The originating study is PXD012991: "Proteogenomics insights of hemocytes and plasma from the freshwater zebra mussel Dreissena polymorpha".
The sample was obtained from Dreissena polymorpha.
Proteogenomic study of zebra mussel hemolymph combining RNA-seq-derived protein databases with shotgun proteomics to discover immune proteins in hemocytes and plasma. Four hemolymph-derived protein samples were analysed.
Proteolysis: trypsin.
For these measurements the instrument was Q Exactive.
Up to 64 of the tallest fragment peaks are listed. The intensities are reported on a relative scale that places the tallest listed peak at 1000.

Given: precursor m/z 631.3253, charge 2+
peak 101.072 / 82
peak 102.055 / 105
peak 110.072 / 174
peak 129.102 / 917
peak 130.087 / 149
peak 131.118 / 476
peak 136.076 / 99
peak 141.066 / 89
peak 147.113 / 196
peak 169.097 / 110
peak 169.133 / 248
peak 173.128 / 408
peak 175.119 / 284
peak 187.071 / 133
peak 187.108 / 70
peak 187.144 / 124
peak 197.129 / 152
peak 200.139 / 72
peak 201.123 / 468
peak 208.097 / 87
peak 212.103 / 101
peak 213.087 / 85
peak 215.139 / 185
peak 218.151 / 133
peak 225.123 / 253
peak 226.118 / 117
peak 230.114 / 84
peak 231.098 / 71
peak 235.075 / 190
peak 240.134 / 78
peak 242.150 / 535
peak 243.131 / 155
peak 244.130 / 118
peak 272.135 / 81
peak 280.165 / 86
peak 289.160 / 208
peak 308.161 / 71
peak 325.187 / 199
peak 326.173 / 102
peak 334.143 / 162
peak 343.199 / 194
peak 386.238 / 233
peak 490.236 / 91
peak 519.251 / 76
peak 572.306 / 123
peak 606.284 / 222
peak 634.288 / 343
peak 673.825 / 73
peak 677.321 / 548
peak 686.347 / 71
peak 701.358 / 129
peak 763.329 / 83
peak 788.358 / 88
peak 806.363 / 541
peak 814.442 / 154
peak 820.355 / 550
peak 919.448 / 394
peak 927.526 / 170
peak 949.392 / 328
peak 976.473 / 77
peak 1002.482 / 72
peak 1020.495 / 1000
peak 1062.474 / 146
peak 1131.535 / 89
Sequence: LQTLEASTENR (confidence 0.99)
Mods: none | Precursor mass error: +4.0 ppm | Matched intensity: 38% | Bonds covered: 8 of 10 | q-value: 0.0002 | From protein: Coronin (DPMN_178952, A0A9D4EDQ1)
Peak labels:
m/z 101.072: imm Q
m/z 102.055: imm E
m/z 175.119: y1
m/z 225.123: b2-NH3
m/z 242.150: b2
m/z 272.135: y2-NH3
m/z 289.160: y2
m/z 325.187: b3-H2O
m/z 326.173: b3-NH3
m/z 343.199: b3
m/z 519.251: y4
m/z 606.284: y5
m/z 677.321: y6
m/z 788.358: y7-H2O
m/z 806.363: y7
m/z 919.448: y8
m/z 1002.482: y9-H2O
m/z 1020.495: y9
m/z 1131.535: y10-NH3
Further peaks fit a co-eluting peptide: SLLEGEGSSGGGGR [z=2] - b2 201.123, y6 490.236, y8 634.288, y9 763.329, y10 820.355, y11 949.392, y12 1062.474